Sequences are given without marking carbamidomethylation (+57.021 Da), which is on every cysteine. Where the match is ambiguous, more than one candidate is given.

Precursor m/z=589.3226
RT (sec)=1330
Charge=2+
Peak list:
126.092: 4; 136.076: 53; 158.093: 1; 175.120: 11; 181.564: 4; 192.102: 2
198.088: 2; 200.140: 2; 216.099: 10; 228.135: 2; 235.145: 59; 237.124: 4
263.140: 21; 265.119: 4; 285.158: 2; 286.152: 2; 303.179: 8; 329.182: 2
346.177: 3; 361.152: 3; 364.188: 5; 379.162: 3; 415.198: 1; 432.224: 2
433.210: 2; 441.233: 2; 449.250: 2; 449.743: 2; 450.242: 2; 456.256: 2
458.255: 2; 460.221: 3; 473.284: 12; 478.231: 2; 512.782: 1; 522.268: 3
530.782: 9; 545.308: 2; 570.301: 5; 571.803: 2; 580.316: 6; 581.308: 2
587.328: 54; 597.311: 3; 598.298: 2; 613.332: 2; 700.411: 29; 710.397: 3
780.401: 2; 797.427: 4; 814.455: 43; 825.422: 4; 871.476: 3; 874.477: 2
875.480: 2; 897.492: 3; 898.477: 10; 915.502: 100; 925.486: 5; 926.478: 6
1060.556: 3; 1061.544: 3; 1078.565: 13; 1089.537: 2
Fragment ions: {"175.120": "y1 +R", "303.179": "y2 +Q", "473.284": "y3 +K[+42.0106]", "587.328": "y4 +N", "700.411": "y5 +I", "814.455": "y6 +N", "915.502": "y7 +T", "458.255": "y7++", "1078.565": "y8 +Y", "263.140": "b2 +VY", "364.188": "b3 +T", "478.231": "b4 +N", "158.093": "y1-NH3", "286.152": "y2-NH3", "456.256": "y3-NH3", "570.301": "y4-NH3", "797.427": "y6-NH3", "897.492": "y7-H2O", "898.477": "y7-NH3", "449.250": "y7-H2O++", "449.743": "y7-NH3++", "1060.556": "y8-H2O", "1061.544": "y8-NH3", "530.782": "y8-H2O++", "346.177": "b3-H2O", "460.221": "b4-H2O", "235.145": "a2", "580.316": "prec-H2O++", "198.088": "int TN-H2O", "200.140": "int NI-CO", "216.099": "int TN", "228.135": "int NI", "237.124": "int YT-CO", "265.119": "int YT", "285.158": "int NK[+42.0106]", "329.182": "int TNI", "361.152": "int YTN-H2O", "379.162": "int YTN", "126.092": "imm. K(ac)-NH3", "136.076": "imm. Y", "450.242": "y7-NH3++ 13C"}
Rank 1: VYTNINK[+42.0106]QR
Confidence in the match: 99%
PTMs: acetylation on K7
Chemical formula: C51H84N16O16
Calculated monoisotopic mass: 1176.6251 Da
Error: +4.7 ppm
Intensity explained: 90%
Bonds covered: 8 of 8
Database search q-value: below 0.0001
Organism: Saccharomyces cerevisiae
Order not fixed by the main ion series: none

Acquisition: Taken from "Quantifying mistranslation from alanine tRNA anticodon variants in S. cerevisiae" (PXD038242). Organism of origin: Saccharomyces cerevisiae. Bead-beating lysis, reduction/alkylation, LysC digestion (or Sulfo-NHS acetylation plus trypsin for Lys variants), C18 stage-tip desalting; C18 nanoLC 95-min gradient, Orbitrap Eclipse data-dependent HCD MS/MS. Sample details: material: cells; medium: medium lacking leucine and uracil. Proteolytic enzyme: trypsin. The spectra come from Orbitrap Eclipse, and fragmentation was by HCD.